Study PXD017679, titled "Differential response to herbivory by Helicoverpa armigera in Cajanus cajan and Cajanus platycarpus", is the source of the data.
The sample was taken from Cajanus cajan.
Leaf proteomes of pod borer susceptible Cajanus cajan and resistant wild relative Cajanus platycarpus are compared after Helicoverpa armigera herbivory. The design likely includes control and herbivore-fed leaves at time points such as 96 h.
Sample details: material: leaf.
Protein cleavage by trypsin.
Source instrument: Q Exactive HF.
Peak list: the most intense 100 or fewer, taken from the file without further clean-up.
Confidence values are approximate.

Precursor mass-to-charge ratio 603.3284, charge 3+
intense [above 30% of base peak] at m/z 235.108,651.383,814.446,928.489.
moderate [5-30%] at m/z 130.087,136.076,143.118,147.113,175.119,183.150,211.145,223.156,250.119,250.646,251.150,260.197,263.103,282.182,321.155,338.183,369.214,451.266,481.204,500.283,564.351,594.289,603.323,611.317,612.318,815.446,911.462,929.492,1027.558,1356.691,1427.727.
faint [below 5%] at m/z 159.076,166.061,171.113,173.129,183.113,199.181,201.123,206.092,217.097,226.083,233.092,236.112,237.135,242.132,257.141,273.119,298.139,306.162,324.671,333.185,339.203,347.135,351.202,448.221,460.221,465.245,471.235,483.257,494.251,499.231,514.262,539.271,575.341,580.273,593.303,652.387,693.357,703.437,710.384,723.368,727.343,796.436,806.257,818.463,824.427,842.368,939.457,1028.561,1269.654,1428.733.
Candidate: GIPLASNQVNYSLIYR (prob. 99%)
Modified residues: none
Precursor mass error: +0.3 ppm
Intensity explained: 64%
Bond coverage: 12 of 15
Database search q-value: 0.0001
Measured neutral mass: 1806.963 Da
Order taken from the database: G1-I2, P3-L4, N7-Q8
Peak annotations: [(928.489, "y7"), (651.383, "y5"), (814.446, "y6"), (611.317, "internal-PLASNQ"), (564.351, "y4"), (136.076, "imm. Y"), (143.118, "a2"), (929.492, "y7 M+1"), (183.150, "internal-IP-CO"), (451.266, "y3"), (175.119, "y1"), (211.145, "internal-IP"), (1027.558, "y8"), (282.182, "internal-PLA"), (338.183, "y2"), (911.462, "y7-NH3"), (321.155, "y2-NH3"), (369.214, "internal-PLAS"), (1427.727, "y12"), (815.446, "y6 M+1"), (1356.691, "y11"), (483.257, "internal-PLASN"), (173.129, "internal-SL-CO"), (652.387, "y5 M+1"), (201.123, "internal-SL"), (1028.561, "y8 M+1"), (159.076, "internal-AS"), (171.113, "b2"), (1428.733, "y12 M+1"), (1269.654, "y10"), (796.436, "y6-H2O"), (183.113, "internal-SL-H2O"), (273.119, "internal-ASN")]
Another precursor seems to contribute: DFVHLDDFDKDSLLK/3 at m/z 602.97, with y1 147.113, y2 260.197, b2 263.103, b4 499.231, y5 575.341, b5 612.318, y6 703.437, b6 727.343, y7 818.463, b7 842.368